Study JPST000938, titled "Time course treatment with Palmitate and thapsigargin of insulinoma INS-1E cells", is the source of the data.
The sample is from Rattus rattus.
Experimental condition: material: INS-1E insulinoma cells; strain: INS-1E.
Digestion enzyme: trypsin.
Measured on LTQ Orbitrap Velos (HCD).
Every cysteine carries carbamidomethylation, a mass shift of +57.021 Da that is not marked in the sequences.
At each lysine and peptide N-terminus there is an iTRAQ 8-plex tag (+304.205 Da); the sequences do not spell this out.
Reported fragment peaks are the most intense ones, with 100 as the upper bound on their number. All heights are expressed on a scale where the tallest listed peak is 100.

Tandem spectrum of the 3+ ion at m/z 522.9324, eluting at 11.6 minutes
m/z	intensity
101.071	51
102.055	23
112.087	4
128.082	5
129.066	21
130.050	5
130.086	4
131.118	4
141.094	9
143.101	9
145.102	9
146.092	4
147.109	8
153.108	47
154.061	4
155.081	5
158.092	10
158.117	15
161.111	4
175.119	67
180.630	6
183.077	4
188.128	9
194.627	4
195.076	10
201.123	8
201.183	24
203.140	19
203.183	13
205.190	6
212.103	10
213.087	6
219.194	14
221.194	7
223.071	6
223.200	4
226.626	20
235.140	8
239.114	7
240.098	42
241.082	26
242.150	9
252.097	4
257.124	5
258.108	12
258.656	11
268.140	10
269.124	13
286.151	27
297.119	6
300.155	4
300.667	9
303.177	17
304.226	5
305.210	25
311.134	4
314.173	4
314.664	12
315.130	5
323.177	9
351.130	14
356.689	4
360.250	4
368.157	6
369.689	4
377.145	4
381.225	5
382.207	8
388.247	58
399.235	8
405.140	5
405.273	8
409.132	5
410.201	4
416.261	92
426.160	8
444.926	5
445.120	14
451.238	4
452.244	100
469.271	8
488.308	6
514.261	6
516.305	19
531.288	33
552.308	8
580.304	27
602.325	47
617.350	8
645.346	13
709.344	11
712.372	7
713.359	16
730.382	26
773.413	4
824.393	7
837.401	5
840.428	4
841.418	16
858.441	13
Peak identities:
175.12 y1 +R
303.18 y2 +Q
416.26 y3 +L
531.29 y4 +D
602.33 y5 +A
730.38 y6 +Q
858.44 y7 +Q
452.24 b1 +M(+15.99)
580.30 b2 +Q
709.34 b3 +E
837.40 b4 +Q
158.09 y1-NH3
286.15 y2-NH3
399.24 y3-NH3
514.26 y4-NH3
712.37 y6-H2O
713.36 y6-NH3
356.69 y6-H2O^2
840.43 y7-H2O
841.42 y7-NH3
516.31 b2-CH4SO
645.35 b3-CH4SO
773.41 b4-CH4SO
552.31 a2
300.16 internal-ADL
315.13 internal-QAD
101.07 imm. Q
102.06 imm. E
112.09 imm. R-NH3
305.21 whole tag
Call: M(+15.99)QEQQADLQR, 99%
Formula: C56[13C]7H107N20[15N]O23S
Bonds covered: 9 of 9
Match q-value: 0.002
Measured neutral mass: 1565.775 Da
Order not fixed by the main ion series: none